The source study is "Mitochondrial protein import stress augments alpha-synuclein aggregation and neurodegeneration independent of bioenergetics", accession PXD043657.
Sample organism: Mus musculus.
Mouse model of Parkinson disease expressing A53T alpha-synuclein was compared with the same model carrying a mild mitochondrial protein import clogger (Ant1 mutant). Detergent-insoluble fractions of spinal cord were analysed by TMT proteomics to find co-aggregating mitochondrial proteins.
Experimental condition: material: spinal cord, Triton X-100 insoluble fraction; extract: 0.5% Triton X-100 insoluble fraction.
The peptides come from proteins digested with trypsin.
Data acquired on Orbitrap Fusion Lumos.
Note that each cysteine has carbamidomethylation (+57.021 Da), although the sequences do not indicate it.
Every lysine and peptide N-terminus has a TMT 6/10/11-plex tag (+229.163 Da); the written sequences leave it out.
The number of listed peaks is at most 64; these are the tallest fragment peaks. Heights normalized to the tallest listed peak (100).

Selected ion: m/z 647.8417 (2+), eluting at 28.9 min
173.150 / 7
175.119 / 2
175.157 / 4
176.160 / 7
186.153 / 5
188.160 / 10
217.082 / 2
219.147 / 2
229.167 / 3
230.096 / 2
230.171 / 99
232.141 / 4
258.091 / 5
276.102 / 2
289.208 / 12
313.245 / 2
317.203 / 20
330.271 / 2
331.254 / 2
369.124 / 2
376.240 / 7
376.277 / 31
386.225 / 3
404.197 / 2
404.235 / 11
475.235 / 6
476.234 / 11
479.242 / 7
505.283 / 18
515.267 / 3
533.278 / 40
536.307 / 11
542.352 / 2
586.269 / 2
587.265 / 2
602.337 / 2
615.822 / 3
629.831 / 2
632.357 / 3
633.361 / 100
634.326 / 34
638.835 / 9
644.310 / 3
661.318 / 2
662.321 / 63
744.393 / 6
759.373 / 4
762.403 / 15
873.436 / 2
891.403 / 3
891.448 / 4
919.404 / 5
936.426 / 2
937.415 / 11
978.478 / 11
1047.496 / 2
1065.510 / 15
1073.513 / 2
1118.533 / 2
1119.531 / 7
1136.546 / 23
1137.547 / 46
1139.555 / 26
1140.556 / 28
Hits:
1. SSEEPCK | 99%
Modified residues: only the fixed ones | Molecular formula: C48[13C]8H93N11[15N]2O19S | Intensity explained: 66% | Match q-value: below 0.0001 | Protein: Membrane protein MLC1 (Mlc1, Q8VHK5) | Measured neutral mass: 1293.669 Da | Stretches of unproven order: none
Labelled peaks: int(SE) at 217.082, int(PC-CO) at 230.096, whole tag at 230.171, int(PC) at 258.091, a1 at 289.208, b1 at 317.203, a2 at 376.240, y1 at 376.277, b2-H2O at 386.225, b2 at 404.235, a3 at 505.283, b3-H2O at 515.267, b3 at 533.278, y2 at 536.307, y3 at 633.361, a4 at 634.326, prec-H2O²⁺ at 638.835, b4-H2O at 644.310, b4 at 662.321, y4-H2O at 744.393, b5 at 759.373, y4 at 762.403, y5-H2O at 873.436, y5 at 891.448, b6 at 919.404, y6 at 978.478